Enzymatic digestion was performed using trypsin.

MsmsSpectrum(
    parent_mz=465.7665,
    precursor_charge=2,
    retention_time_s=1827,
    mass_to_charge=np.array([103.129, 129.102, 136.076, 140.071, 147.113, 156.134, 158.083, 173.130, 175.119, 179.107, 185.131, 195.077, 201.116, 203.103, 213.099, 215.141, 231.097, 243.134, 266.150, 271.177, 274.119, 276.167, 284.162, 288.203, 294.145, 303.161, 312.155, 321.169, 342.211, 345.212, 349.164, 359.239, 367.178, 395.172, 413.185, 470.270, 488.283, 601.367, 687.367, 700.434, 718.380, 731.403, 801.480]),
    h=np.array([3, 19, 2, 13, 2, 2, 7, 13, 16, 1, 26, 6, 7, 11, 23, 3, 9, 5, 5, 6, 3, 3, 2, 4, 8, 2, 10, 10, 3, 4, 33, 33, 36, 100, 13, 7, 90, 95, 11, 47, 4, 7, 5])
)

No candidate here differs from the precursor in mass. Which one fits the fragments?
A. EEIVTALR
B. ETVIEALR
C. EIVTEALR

B; ETVIEALR.

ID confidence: confident, 99%
Fragment ions:
- y1, 175.119
- a2, 203.103
- internal IE-CO, 215.141
- b2, 231.097
- internal IE, 243.134
- y2-NH3, 271.177
- y2, 288.203
- b3-H2O, 312.155
- y3-NH3, 342.211
- y3, 359.239
- y4-H2O, 470.270
- y4, 488.283
- y5, 601.367
- y6, 700.434
- y7, 801.480